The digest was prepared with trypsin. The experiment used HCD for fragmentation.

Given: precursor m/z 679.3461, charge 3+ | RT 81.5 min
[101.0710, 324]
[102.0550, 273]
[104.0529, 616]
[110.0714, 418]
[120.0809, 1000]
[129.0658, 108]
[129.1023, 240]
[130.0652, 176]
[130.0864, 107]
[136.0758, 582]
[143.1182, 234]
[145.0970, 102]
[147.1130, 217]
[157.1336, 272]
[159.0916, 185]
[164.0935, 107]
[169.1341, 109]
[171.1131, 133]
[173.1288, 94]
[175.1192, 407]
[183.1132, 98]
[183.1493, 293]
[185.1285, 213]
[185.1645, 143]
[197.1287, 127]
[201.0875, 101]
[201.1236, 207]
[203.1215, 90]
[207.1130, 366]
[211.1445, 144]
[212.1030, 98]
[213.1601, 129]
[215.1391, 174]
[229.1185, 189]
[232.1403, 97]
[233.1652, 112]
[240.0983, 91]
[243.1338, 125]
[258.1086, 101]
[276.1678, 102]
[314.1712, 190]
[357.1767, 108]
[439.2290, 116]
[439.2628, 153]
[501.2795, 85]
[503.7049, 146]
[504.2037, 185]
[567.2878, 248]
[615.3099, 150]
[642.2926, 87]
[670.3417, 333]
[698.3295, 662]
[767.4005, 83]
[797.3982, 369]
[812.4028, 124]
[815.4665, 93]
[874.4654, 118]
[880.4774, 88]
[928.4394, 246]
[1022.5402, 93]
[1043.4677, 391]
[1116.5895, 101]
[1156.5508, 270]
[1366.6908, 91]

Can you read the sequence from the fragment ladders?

Precursor neutral mass is 2035.016 Da (m/z 679.3461, charge state 3+).

In the y series, reading runs from the C-terminus and begins at water plus a proton (19.018):
y1 175.1192: +156.1014 = R
y2 276.1678: +101.0486 = T
y3 439.2290: +163.0612 = Y
y4 567.2878: +128.0588 = Q
y5 698.3295: +131.0417 = M
y6 797.3982: +99.0687 = V
y7 928.4394: +131.0412 = M
y8 1043.4677: +115.0283 = D
y9 1156.5508: +113.0831 = L/I
y11 1366.6908: +210.1400 = a gap that may be L/I + P (this step gives no order)
From the last y ion up to MH+: 669.33 = residues not identified by this step

b ladder, starting at 1.007 for a proton, read from the N-terminus:
b2 185.1285: +184.1212 = a gap that may be A + L/I (this step gives no order)
b3 314.1712: +129.0427 = E
b ion 670.3417: +356.1705 = residues not identified by this step
b ion 767.4005: +97.0588 = P
b ion 880.4774: +113.0769 = L/I

The steps fix [184.1212]E[356.1705]PLLDMVMQYTR, where a mass stands for residues that they leave open. L is written for L/I.

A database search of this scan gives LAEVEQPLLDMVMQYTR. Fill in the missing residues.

The gap of 184.1212 is LA, calculated 184.121.
The gap of 356.1705 is VEQ, calculated 356.170.
Peptide mass: 2035.012 Da (calculated).

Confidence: very high, 99%
Fragment assignments:
175.1192: y1
276.1678: y2
439.2290: y3
567.2878: y4
698.3295: y5
797.3982: y6
928.4394: y7
1043.4677: y8
1156.5508: y9
1366.6908: y11
812.4028: y13²⁺
185.1285: b2
314.1712: b3
670.3417: b6
767.4005: b7
880.4774: b8
157.1336: a2
183.1493: internal-PL-CO
201.0875: internal-AE
201.1236: internal-EV-CO
211.1445: internal-PL
229.1185: internal-EV
240.0983: internal-EQ-H2O
258.1086: internal-EQ
357.1767: internal-VEQ
101.0710: immonium Q
102.0550: immonium E
104.0529: immonium M
136.0758: immonium Y